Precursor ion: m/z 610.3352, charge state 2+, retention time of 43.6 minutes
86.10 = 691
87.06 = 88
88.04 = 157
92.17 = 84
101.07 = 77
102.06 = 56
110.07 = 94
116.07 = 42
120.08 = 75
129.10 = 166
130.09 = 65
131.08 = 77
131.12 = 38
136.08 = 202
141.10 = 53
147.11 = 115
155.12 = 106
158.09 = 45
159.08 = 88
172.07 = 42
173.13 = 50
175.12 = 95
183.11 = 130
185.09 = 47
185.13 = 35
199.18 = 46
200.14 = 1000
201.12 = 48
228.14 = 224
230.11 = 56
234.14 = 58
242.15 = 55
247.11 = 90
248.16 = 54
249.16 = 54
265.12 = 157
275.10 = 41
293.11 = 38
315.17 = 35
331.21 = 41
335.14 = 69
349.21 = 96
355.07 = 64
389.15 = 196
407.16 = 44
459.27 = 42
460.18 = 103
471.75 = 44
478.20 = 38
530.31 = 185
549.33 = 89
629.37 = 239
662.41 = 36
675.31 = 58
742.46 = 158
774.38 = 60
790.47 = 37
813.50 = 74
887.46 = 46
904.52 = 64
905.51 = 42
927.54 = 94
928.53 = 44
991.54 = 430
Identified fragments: y1 at 175.12 | y3 at 331.21 | y4 at 459.27 | y5 at 530.31 | y6 at 629.37 | y7 at 742.46 | y8 at 813.50 | y9 at 927.54 | b2 at 293.11 | b3 at 407.16 | b4 at 478.20 | y1-NH3 at 158.09 | b2-H2O at 275.10 | b3-H2O at 389.15 | b4-H2O at 460.18 | a1 at 102.06 | a2 at 265.12 | imm L/I at 86.10 | imm N at 87.06 | imm Q at 101.07 | imm Y at 136.08
Top hit: EYNALVAQGVR
Confidence: highly likely
Other candidates: none found
Modifications: none
Molecular formula: C53H86N16O17
Explained intensity: 38%
Bonds covered: 8 of 10
Protein match: Mth938 domain-containing protein (Aamdc, Q8R0P4)
Measured neutral mass: 1218.656 Da
Likely also present: GNYLVDVDGNR/2 at m/z 611.30, with b2 at 172.07 | b3 at 335.14 | y6 at 675.31 | y7 at 774.38 | y8 at 887.46

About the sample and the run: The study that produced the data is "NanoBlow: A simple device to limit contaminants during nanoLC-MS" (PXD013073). Organism(s): Mus musculus. Proteins were cut into peptides with trypsin. Spectra were recorded on Q Exactive using HCD fragmentation.